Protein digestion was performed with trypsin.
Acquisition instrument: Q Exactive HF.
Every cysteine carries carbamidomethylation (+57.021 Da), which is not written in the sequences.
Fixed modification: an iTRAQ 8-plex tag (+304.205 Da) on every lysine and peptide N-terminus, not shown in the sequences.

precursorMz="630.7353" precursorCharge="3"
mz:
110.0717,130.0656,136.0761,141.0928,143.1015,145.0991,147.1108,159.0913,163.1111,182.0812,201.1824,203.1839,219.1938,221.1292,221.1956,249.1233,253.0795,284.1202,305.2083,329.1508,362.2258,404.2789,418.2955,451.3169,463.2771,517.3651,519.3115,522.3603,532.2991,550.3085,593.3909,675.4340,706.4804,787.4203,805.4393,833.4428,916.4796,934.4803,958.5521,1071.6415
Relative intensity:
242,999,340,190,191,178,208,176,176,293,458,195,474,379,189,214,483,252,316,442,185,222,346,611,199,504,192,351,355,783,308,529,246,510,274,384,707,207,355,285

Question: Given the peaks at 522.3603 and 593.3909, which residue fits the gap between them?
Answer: Here the gap is 71.0306, a match for alanine (A) with its residue mass of 71.0371.

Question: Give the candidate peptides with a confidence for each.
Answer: GSILPEGLIIAAK [very high]

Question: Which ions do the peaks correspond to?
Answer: y1 at 451.3169; y2 at 522.3603; y3 at 593.3909; b4 at 675.4340; y4 at 706.4804; b7 at 958.5521; b8 at 1071.6415